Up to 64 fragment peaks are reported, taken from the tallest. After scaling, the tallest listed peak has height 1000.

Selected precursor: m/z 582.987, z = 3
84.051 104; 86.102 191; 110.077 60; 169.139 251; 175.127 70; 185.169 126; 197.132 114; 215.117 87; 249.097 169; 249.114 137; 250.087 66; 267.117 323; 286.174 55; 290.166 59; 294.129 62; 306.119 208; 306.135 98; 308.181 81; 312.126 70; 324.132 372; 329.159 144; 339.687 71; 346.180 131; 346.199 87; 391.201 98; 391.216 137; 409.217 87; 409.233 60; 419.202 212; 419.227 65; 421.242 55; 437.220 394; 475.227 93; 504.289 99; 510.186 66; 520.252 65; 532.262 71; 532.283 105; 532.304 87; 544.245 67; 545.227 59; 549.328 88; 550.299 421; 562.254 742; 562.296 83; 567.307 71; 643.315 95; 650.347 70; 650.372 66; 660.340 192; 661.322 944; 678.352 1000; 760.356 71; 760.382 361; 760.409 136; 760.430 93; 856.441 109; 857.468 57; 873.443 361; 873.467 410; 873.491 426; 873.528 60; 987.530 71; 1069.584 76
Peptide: EHGLLQPVLVVSENGR
Probability: 99%
Formula: C76H127N23O24 | Theoretical neutral mass: 1745.9424 Da | Bonds covered: 11 of 15 | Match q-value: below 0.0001 | Taxon: Helicobacter pylori | Observed mass: 1745.939 Da | Stretches of unproven order: E1-H2, P7-V8, N14-R16
Peak identities:
PV internal: 197.13
y2-NH3: 215.12
b2-H2O: 249.10
b2: 267.12
VVS internal: 286.17
b3-H2O: 306.12
b3: 324.13
y3-NH3: 329.16
b6++: 339.69
y3: 346.18
a4: 409.22
b4-H2O: 419.20
b4: 437.22
y4: 475.23
b5-H2O: 532.28
y5-H2O: 544.25
y5-NH3: 545.23
b5: 550.30
y5: 562.25
y6-H2O: 643.32
b6-H2O: 660.34
y6: 661.32
b6: 678.35
y7: 760.38
b8-H2O: 856.44
b8-NH3: 857.47
y8: 873.49
b9: 987.53
y10: 1069.58

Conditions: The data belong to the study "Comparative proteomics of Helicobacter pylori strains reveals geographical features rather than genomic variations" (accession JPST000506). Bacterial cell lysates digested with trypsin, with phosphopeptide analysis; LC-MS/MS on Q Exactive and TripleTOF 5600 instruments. Experimental condition: organism: Helicobacter pylori. Digestion was done with trypsin.